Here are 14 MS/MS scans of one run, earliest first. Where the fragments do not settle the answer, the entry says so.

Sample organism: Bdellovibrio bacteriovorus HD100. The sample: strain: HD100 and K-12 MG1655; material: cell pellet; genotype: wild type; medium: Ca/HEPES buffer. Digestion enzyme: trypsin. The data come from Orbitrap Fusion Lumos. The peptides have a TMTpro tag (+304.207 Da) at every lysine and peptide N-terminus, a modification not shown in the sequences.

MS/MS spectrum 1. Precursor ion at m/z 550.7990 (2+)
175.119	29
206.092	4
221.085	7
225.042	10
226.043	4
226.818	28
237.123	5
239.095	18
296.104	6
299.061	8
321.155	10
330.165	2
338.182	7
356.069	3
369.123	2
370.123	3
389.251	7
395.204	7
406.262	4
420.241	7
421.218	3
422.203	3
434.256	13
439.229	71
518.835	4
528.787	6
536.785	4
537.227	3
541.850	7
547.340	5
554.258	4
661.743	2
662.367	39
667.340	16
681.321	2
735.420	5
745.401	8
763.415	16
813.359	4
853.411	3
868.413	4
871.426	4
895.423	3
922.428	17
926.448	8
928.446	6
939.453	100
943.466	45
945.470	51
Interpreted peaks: no assignments
Best match: unidentified
Neutral mass: 1099.583 Da

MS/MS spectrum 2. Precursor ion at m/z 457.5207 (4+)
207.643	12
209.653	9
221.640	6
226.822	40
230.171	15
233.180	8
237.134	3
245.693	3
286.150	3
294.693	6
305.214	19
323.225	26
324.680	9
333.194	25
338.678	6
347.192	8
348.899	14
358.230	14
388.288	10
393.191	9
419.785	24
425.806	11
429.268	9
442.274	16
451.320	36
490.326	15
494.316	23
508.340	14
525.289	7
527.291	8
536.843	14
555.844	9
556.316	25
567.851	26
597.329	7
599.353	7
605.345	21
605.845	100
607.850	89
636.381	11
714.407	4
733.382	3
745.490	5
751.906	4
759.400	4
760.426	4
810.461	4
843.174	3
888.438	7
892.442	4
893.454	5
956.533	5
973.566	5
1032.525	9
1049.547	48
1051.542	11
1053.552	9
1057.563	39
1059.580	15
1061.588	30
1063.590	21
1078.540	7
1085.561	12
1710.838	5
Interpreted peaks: no assignments
Best match: not identified
Neutral mass: 1826.054 Da

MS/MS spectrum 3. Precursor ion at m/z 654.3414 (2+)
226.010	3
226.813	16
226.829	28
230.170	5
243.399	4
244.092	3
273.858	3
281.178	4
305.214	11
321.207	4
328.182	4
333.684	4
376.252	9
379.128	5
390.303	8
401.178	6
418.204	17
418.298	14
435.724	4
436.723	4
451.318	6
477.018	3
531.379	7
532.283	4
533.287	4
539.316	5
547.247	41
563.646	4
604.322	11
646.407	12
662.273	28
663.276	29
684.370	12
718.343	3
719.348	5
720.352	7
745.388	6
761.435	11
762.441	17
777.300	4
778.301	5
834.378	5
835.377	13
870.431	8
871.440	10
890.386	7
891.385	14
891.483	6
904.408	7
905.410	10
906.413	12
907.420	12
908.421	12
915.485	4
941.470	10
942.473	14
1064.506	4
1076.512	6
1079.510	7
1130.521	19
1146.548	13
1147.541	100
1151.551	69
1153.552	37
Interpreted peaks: y4 547.247 | y5 662.273 | y3 418.204 | b1 418.298 | b3 646.407 | whole tag 305.214 | b4 761.435 | a1 390.303 | b2 531.379 | y7 890.386 | y3-NH3 401.178 | y6 777.300
Best match: ILDDENER (prob. 99%)
Mods: only the fixed ones | Mass error: -0.5 ppm | Protein match: Cytochrome oxidase maturation protein, cbb3-type (ccoS, Q6MK06) | Neutral mass: 1306.668 Da

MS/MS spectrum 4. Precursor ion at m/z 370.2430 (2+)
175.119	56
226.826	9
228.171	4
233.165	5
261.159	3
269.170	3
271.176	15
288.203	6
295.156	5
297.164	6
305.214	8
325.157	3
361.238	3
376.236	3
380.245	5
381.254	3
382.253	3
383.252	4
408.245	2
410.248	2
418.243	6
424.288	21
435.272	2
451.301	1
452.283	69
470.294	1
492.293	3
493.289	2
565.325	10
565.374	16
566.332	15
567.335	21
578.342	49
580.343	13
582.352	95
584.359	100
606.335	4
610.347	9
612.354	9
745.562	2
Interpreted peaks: no assignments
Best match: no confident match
Neutral mass: 738.471 Da

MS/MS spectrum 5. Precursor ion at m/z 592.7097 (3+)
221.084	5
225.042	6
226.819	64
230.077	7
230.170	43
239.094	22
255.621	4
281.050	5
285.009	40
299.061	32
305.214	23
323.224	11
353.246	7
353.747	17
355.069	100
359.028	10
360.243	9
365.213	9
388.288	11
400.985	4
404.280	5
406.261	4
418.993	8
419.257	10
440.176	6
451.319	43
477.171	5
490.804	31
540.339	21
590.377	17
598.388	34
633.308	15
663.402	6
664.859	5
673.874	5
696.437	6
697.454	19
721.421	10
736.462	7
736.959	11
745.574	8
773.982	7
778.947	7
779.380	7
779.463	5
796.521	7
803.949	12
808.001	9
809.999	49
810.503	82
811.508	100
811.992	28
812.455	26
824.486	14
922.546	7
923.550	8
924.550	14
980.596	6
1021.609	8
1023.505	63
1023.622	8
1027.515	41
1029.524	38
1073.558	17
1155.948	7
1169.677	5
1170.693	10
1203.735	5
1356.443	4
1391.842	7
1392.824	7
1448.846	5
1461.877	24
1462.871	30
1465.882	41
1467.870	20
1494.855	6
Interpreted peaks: y1 451.319 | y2 598.388 | b3(2+) 490.804 | whole tag 305.214 | b4(2+) 540.339 | y3 697.454 | b1 419.257 | y4 796.521 | b6(2+) 663.402 | b3 980.596
Best match: NKEVVFK (prob. 90%)
Mods: only the fixed ones | Mass error: -3.0 ppm | Protein match: Bdellovibrio beta-sandwich domain-containing protein (Bd1044, Q6MP24) | Neutral mass: 1775.107 Da

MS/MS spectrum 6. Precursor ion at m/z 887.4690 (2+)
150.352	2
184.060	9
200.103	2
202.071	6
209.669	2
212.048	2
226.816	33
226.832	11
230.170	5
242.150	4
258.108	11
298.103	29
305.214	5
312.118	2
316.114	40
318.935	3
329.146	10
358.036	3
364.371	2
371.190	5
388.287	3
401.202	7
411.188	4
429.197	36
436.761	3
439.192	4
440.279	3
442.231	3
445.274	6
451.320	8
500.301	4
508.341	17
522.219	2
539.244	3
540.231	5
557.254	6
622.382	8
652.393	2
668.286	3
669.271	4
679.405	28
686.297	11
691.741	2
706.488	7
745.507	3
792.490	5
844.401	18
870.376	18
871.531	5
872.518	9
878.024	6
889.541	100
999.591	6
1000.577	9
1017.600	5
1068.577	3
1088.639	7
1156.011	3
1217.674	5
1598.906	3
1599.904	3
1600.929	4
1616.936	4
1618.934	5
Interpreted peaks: no assignments
Best match: unidentified
Neutral mass: 1772.923 Da

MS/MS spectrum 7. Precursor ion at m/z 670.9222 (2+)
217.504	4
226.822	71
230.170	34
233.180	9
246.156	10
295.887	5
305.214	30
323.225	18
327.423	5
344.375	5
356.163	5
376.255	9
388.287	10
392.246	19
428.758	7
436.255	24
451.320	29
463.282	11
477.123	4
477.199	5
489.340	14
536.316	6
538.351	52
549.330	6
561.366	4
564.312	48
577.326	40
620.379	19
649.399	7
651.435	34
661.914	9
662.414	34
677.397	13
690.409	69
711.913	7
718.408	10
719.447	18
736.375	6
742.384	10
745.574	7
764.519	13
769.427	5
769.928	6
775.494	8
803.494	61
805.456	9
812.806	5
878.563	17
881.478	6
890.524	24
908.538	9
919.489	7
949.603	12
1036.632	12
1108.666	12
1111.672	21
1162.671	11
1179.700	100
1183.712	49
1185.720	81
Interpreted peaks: b4 690.409 | b5 803.494 | y2 538.351 | b3 577.326 | precursor-NH3(2+) 662.414 | y3 651.435 | whole tag 305.214 | y1 451.320 | b6 890.524 | b1 392.246 | y5 878.563 | y4 764.519 | y6 949.603 | b2 463.282 | precursor-H2O(2+) 661.914 | a5 775.494 | a3 549.330
Best match: SANLLSK (prob. 99%)
Mods: only the fixed ones | Mass error: -1.6 ppm | Protein match: ATP-dependent Clp protease ATP-binding subunit ClpX (clpX, Q6MH12) | Neutral mass: 1339.830 Da

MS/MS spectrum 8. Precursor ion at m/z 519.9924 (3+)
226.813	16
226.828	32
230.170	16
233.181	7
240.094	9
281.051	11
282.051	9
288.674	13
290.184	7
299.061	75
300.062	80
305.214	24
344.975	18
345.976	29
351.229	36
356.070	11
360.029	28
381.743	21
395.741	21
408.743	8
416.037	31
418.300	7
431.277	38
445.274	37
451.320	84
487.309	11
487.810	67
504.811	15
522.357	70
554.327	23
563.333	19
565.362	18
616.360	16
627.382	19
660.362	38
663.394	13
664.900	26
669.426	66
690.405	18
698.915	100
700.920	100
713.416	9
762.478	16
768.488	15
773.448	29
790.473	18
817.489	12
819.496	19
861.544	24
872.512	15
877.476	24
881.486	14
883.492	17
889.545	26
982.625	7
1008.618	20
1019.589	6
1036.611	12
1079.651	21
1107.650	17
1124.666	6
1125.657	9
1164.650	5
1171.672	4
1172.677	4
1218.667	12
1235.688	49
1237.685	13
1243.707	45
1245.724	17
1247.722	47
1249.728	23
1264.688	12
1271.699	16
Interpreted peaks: y1 451.320 | y2 522.357 | y3 669.426 | b3-NH3 660.362 | b5(2+) 445.274 | b4-NH3 773.448 | b5 889.545 | a5 861.544 | whole tag 305.214 | b7(2+) 554.327 | y7-H2O 1079.651 | b4(2+) 395.741 | a6 1008.618 | b4 790.473 | b7 1107.650 | a4 762.478 | y4 768.488 | b5-NH3 872.512 | b2(2+) 288.674 | b6 1036.611 | y6 982.625 | b6-NH3 1019.589
Best match: RDTLVFAK (prob. 70%)
Neutral mass: 1556.955 Da

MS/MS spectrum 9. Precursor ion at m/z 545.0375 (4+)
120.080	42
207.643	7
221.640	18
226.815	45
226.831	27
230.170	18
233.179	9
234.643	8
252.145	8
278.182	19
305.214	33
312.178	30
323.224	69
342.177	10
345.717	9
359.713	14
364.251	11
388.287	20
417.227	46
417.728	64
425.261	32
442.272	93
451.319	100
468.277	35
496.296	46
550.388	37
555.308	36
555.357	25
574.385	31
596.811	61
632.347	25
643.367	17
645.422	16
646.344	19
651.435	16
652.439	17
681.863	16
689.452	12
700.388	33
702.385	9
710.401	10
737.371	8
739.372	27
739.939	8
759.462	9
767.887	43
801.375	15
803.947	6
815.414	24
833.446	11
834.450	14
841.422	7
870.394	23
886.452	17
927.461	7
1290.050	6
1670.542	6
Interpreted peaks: no assignments
Best match: no reliable match
Neutral mass: 2176.121 Da

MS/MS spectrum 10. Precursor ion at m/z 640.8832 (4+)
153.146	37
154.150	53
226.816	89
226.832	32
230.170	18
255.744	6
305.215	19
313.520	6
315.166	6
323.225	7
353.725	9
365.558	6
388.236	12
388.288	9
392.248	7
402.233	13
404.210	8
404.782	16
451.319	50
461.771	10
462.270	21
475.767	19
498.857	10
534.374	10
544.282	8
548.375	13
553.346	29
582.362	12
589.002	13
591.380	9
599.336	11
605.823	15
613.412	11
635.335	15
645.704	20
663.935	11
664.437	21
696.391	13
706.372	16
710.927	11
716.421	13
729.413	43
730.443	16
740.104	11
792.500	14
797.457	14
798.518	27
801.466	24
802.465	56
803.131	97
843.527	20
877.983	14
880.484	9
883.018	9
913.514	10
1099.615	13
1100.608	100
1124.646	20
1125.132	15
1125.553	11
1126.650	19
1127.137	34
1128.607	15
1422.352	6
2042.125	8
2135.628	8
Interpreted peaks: y1 451.319 | whole tag 305.215 | b5 706.372 | b4 635.335 | y7(2+) 663.935 | y6(2+) 613.412 | y3(2+) 498.857 | y4(2+) 534.374 | b1 392.248
Best match: SDAGATNLSITSAALKK (prob. 90%)
Mods: only the fixed ones | Mass error: -0.6 ppm | Protein match: Schlafen group 3-like DNA/RNA helicase domain-containing protein (Bd2676, Q6MJU2) | Neutral mass: 2559.504 Da

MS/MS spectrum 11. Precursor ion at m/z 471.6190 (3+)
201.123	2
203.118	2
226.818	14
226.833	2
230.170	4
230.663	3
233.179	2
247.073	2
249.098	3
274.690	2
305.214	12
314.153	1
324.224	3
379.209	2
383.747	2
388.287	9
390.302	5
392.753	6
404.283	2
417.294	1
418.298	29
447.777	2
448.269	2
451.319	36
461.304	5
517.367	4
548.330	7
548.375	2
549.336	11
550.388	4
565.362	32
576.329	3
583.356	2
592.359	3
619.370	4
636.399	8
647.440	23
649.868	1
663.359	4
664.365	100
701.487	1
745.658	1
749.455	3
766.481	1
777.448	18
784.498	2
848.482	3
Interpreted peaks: b3 664.365 | y1 451.319 | y2 565.362 | b1 418.298 | b4 777.448 | whole tag 305.214 | b2 549.336 | y3 636.399 | y2-NH3 548.330 | a1 390.302 | y3-NH3 619.370 | b5 848.482 | a4 749.455 | int. MD 247.073
Best match: IMDLANK (prob. 99%)
Mods: only the fixed ones | Mass error: -0.2 ppm | Protein match: Lipopolysaccharide biosynthesis protein (rffA, Q6MLY2) | Neutral mass: 1411.835 Da

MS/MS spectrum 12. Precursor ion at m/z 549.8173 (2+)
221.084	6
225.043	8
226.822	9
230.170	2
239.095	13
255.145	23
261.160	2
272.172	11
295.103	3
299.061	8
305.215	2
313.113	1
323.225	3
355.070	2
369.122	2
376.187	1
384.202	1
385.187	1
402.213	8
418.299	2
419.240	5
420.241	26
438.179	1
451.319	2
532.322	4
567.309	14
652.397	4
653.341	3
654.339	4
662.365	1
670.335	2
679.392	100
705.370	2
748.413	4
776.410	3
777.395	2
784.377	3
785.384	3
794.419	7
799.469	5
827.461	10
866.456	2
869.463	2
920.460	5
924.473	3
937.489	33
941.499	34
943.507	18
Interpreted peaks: no assignments
Best match: no peptide assigned
Neutral mass: 1097.620 Da

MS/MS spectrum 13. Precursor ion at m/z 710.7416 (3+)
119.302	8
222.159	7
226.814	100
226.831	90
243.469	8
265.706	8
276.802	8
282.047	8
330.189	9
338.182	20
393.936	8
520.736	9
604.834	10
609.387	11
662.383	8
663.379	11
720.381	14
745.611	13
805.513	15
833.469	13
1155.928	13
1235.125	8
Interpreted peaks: no assignments
Best match: unidentified
Neutral mass: 2129.203 Da

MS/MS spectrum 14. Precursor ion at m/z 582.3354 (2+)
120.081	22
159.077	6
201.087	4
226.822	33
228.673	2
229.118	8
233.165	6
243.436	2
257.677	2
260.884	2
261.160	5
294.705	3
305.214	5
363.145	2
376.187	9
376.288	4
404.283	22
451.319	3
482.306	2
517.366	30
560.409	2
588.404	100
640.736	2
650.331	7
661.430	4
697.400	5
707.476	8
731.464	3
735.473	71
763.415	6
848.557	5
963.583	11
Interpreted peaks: no assignments
Best match: not identified
Neutral mass: 1162.656 Da